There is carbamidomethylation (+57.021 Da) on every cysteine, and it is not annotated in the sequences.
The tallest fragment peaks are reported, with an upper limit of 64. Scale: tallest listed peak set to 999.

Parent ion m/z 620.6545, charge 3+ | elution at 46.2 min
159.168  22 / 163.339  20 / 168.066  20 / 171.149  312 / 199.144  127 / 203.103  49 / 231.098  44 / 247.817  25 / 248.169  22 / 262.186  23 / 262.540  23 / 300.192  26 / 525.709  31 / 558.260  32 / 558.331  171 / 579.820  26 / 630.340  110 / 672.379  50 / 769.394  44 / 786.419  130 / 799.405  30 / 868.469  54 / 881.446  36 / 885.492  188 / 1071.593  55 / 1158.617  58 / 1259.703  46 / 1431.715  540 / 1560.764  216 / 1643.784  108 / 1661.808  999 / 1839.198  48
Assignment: VVTEGDTSSVVNNPTGRK (confidence 0.99)
Monoisotopic mass: 1858.9385 Da
Error: +1.7 ppm
Explained intensity: 87%
Cleavages seen: 10 of 17
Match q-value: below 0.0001
Observed mass: 1858.942 Da
Peaks accounted for: 171.149 a2, 199.144 b2, 203.103 int. TE-CO, 231.098 int. TE, 300.192 b3, 558.331 y5, 579.820 y11^2+, 630.340 y12^2+, 672.379 y6, 769.394 y7-NH3, 786.419 y7, 868.469 y8-NH3, 885.492 y8, 1071.593 y10, 1158.617 y11, 1431.715 y14, 1560.764 y15, 1661.808 y16

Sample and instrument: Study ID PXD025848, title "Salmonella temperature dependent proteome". The analysed material came from Salmonella enterica subsp. enterica serovar Typhimurium str. 14028S. Sample conditions: strain: 14028s (NCTC 12023); genotype: wild type; material: whole cell lysate; treatment: growth temperature 20 °C; medium: LB medium. Digestion enzyme: trypsin. Instrument: Q Exactive.